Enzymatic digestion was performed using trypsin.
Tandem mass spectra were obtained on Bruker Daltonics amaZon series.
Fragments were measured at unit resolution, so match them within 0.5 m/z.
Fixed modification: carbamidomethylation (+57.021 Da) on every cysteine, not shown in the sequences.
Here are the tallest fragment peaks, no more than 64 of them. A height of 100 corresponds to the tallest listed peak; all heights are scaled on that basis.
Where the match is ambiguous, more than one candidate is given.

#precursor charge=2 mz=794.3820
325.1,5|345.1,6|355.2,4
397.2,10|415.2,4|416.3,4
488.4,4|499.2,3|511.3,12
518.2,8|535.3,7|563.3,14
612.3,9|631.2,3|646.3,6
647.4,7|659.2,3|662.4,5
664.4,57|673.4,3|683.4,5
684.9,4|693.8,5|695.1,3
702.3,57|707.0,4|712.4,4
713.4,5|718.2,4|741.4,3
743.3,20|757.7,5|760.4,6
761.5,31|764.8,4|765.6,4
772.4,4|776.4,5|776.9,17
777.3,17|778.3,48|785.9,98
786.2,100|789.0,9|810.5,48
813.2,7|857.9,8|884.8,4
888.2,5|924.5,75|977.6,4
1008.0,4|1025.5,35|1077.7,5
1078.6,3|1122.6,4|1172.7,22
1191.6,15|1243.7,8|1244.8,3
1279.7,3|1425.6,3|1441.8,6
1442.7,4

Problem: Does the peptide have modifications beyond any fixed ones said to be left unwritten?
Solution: No, nothing to report.

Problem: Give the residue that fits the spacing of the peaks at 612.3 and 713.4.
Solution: The peaks are 101.1 apart, matching threonine (T) with residue mass 101.0.

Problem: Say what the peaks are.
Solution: 397.2 y3; 511.3 y4; 612.3 y5; 713.4 y6; 810.5 y7; 924.5 y8; 1025.5 y9; 1172.7 y10; 1243.7 y11; 702.3 y12++; 345.1 b3; 563.3 b5; 664.4 b6; 778.3 b7; 1191.6 b11; 1441.8 b13; 646.3 b6-H2O; 760.4 b7-H2O; 535.3 a5; 1244.8 y11 isotope; 1442.7 b13 isotope

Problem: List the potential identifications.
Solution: ALCAFTNPTTNSYK
Estimated confidence: 99%

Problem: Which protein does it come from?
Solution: Glutamine synthetase (glnA, A0A5K7ZW53, Desulfosarcina ovata), residues 307 to 320.

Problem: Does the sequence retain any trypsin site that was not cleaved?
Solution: Count: 0.

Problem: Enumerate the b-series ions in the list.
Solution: b3, b5, b6, b7, b11 and b13.

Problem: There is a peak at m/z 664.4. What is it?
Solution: m/z 664.4, ion b6, the first 6 residues (ALCAFT), charge 1+.